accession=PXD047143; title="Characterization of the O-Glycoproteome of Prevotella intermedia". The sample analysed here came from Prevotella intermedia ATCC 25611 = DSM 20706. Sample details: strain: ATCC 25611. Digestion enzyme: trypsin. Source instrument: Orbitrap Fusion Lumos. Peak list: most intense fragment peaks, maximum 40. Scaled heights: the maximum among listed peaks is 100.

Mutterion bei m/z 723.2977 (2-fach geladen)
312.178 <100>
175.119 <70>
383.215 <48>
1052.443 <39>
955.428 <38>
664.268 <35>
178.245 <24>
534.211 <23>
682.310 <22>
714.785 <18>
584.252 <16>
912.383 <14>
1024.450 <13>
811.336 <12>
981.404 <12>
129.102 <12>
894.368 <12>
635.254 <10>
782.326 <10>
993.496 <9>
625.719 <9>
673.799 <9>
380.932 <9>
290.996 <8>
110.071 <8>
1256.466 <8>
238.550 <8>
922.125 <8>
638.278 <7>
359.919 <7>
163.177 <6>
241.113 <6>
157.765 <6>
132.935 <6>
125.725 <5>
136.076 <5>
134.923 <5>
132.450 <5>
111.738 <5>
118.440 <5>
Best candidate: YDRNDFTC[+47.9847]AHR
Reliability: 0.90
PTMs: trioxidation on C8 | Theoretical neutral mass: 1444.5790 Da | Mass error: +1.3 ppm | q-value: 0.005
Assignments: 110.07 [immonium H]; 136.08 [immonium Y]; 175.12 [y1]; 312.18 [y2]; 383.22 [y3]; 534.21 [y4]; 584.25 [y9++]; 635.25 [y5]; 664.27 [b5]; 714.79 [prec-NH3++]; 782.33 [y6]; 811.34 [b6]; 894.37 [b7-H2O]; 912.38 [b7]